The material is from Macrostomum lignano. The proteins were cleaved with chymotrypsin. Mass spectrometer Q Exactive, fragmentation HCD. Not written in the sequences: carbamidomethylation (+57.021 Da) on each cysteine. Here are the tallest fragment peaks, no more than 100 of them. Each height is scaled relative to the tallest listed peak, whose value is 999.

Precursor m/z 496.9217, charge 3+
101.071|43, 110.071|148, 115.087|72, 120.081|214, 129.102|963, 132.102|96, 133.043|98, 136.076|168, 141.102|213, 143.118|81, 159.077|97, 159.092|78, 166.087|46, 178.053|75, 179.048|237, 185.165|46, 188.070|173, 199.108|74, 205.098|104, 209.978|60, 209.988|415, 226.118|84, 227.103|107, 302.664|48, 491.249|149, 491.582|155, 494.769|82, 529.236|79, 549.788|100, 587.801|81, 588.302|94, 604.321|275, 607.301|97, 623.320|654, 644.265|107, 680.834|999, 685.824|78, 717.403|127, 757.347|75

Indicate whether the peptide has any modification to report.
No, none.

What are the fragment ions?
| m/z | ion |
|---|---|
| 166.09 | y1 +F |
| 604.32 | y5 |
| 302.66 | y5^2+ |
| 717.40 | y6 +L |
| 494.77 | y8^2+ +RD |
| 587.80 | y10^2+ +GE |
| 623.32 | y11^2+ +A |
| 680.83 | y12^2+ +D |
| 205.10 | y2-H2O |
| 226.12 | b2-H2O |
| 227.10 | b2-NH3 |
| 491.25 | precursor-NH3^3+ |
| 101.07 | imm. Q |
| 120.08 | imm. F |
| 491.58 | precursor-NH3^3+ iso1 |
| 588.30 | y10^2+ iso1 |

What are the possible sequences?
KDAGERDLPQRGF (prob. 0.99)